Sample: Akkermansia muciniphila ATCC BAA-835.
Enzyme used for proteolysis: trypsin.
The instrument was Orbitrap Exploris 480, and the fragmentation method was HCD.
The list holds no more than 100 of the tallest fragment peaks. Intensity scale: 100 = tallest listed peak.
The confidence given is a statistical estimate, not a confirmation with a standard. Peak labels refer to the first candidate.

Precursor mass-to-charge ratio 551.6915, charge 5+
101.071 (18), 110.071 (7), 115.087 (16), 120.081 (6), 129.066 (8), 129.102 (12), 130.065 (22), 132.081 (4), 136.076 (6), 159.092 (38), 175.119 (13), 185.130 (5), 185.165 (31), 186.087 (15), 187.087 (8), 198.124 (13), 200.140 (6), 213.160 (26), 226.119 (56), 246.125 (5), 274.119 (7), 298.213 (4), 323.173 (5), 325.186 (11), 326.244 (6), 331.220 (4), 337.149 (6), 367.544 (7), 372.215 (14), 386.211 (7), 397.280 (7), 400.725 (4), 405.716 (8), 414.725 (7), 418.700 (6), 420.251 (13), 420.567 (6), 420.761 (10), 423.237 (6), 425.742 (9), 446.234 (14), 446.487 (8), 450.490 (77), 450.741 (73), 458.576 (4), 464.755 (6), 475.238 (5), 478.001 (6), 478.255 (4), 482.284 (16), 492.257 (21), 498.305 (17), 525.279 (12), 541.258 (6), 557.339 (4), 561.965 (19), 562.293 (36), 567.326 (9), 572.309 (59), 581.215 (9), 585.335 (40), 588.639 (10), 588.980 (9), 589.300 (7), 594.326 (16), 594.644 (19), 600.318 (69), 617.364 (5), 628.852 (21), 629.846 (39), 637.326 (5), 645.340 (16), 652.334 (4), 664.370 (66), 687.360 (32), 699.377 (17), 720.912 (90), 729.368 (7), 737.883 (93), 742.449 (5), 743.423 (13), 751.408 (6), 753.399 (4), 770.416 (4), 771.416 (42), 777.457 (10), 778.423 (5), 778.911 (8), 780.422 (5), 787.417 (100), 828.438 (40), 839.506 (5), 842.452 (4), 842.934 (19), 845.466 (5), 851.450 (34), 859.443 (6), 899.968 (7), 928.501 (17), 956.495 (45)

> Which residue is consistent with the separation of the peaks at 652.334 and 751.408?
The distance between the peaks is 99.074, which fits the residue mass of valine (V), 99.068.

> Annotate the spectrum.
y1+ at 175.119; y2+ at 331.220; y5+ at 652.334; y6+ at 751.408; y7++ at 425.742; y8++ at 482.284; y9+++ at 367.544; y10++ at 594.326; y11++ at 629.846; y12++ at 687.360; y12+++ at 458.576; y13++ at 737.883; y13+++ at 492.257; y14++ at 787.417; y14+++ at 525.279; y15++ at 851.450; y16++ at 899.968; y16+++ at 600.318; b4+ at 498.305; b5+ at 585.335; b6+ at 771.416; b6++ at 386.211; b7+ at 828.438; b7++ at 414.725; b8+ at 956.495; y13-NH3++ at 729.368; y14-NH3++ at 778.911; y15-H2O++ at 842.452; y15-NH3++ at 842.934; b5-H2O+ at 567.326; b6-H2O+ at 753.399; b7-H2O++ at 405.716; a5+ at 557.339; a6+ at 743.423; a8+ at 928.501; int. LV-CO at 185.165; int. GQ at 186.087; int. QP-CO at 198.124; int. LV at 213.160; int. QP at 226.119; int. SW-CO at 246.125; int. SW at 274.119; int. PQV at 325.186; int. PQVTD at 541.258; imm(Q) at 101.071; imm(H) at 110.071; imm(F) at 120.081; imm(W) at 159.092

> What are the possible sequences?
LREVSWGQPQVTDASHLVVFCARR - 99%

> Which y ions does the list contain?
y1, y2, y5, y6, y7, y8, y9, y10, y11, y12, y13, y14, y15 and y16.

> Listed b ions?
b4, b5, b6, b7 and b8.

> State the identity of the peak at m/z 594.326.
Identity of m/z 594.326: y10++ - the last 10 residues (SHLVVFCARR), charge 2+.

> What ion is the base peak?
The peak at m/z 787.417 is assigned to y14++, which represents the last 14 residues (VTDASHLVVFCARR), charge 2+.